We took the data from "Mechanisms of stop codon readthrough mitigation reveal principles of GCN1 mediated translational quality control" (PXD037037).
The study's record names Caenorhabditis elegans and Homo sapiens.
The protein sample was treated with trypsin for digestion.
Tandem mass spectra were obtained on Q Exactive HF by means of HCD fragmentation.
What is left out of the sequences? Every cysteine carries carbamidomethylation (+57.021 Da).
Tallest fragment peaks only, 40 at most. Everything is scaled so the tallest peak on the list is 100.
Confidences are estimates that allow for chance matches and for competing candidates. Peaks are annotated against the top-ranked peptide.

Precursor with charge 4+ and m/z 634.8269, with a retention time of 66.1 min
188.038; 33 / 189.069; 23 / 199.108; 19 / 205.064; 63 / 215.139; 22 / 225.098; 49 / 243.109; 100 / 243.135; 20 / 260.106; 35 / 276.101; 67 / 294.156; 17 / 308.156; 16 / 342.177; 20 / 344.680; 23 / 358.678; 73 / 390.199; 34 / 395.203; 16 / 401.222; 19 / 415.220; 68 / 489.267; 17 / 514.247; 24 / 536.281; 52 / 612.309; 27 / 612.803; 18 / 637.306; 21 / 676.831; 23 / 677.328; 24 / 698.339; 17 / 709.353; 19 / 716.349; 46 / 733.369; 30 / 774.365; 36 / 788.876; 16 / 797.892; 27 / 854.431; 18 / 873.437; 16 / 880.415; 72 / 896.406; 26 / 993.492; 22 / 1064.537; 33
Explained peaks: 243.109 y2 +SH | 342.177 y3 +V | 637.306 y6 +SAH | 774.365 y7 +H | 873.437 y8 +V | 612.309 y12^2 | 676.831 y13^2 +E | 733.369 y14^2 +I | 797.892 y15^2 +E | 854.431 y16^2 +I | 199.108 b2 +TP | 716.349 b7 | 358.678 b7^2 | 415.220 b8^2 +L | 536.281 b10^2 +IE | 225.098 y2-H2O | 698.339 b7-H2O | 215.139 IE-CO internal | 243.135 IE internal | 294.156 HGV internal | 395.203 VHSA internal | 677.328 y13^2+i
Top hit: TPSHGVHLIEIEGGVHVHSAHVSH [99%]
Modified residues: none; Chemical formula: C111H170N36O33; Calculated monoisotopic mass: 2535.2731 Da; Precursor error: +2.1 ppm; Observed mass: 2535.278 Da; Residues whose order the peaks leave open: T1-P2, S3-H7, G13-H16, S19-H21, S23-H24